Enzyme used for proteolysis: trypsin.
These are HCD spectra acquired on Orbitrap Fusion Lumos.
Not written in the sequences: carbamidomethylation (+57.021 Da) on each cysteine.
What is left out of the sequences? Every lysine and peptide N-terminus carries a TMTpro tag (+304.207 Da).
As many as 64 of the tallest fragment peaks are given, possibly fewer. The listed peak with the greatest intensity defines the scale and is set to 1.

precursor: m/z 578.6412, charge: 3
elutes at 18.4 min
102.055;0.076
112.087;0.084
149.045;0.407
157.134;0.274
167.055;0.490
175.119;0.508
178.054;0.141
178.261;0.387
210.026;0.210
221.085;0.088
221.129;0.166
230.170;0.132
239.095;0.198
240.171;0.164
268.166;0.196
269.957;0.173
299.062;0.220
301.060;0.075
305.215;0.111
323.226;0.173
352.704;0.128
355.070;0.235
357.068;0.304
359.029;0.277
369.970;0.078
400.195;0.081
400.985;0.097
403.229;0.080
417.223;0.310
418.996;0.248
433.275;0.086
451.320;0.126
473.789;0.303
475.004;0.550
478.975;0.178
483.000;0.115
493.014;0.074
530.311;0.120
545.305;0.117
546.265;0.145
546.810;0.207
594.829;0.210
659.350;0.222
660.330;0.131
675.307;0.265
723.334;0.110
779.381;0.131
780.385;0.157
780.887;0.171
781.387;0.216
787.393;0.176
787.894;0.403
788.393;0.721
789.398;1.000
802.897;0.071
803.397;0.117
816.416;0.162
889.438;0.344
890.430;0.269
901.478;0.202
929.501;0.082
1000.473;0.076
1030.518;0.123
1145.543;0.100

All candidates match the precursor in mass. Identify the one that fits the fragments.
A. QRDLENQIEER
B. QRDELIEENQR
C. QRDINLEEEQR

B = QRDELIEENQR.

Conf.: firm, 99%
Annotated peaks: 175.119 y1, 417.223 y3, 546.265 y4, 675.307 y5, 788.393 y6, 901.478 y7, 1030.518 y8, 1145.543 y9, 433.275 b1, 352.704 b3++, 530.311 b6++, 594.829 b7++, 659.350 b8++, 400.195 y3-NH3, 816.416 b4-NH3, 929.501 b5-NH3, 102.055 immonium E, 112.087 immonium R-NH3, 305.215 tag ion